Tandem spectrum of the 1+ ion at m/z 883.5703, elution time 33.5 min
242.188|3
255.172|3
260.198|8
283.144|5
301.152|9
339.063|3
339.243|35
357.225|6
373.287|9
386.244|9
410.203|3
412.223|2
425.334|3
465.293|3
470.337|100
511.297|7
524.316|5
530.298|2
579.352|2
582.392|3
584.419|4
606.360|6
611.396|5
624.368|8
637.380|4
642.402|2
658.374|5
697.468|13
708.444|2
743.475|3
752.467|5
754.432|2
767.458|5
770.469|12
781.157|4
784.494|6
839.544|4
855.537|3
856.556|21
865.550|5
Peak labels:
m/z 260.198: y2
m/z 373.287: y3
m/z 470.337: y4
m/z 697.468: y6
m/z 784.494: y7
m/z 301.152: b3
m/z 511.297: b5
m/z 624.368: b6
m/z 752.467: b7
m/z 242.188: y2-H2O
m/z 767.458: y7-NH3
m/z 606.360: b6-H2O
m/z 865.550: parent-H2O
m/z 339.243: PLK internal
m/z 412.223: SNIP internal
Candidate sequences:
* VSNIPLKL - 99%
Error: +10.4 ppm
Share of listed intensity explained: 65%
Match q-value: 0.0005
Protein: LLGL scribble cell polarity complex component 2 (LLGL2, Q6P1M3)
Residues: 393-400
Species: Homo sapiens
Residues whose order the peaks leave open: none

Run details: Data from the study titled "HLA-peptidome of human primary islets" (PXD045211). The analysed material came from Homo sapiens. Islets lysed by bead beating in IGEPAL buffer; HLA-I complexes immunoprecipitated with W6/32 beads, peptides acid-eluted, 5 kDa filtered, C18 cleaned; nanoElute Aurora C18 60 min gradient on timsTOF SCP, DDA-PASEF. Experimental condition: material: pancreatic islets; clinical group: non-diabetic donor; treatment: none (untreated); extract: HLA class I-bound peptides (W6/32 immunoprecipitation). Prep note: protease digestion skipped. Note that the instrument was timsTOF SCP.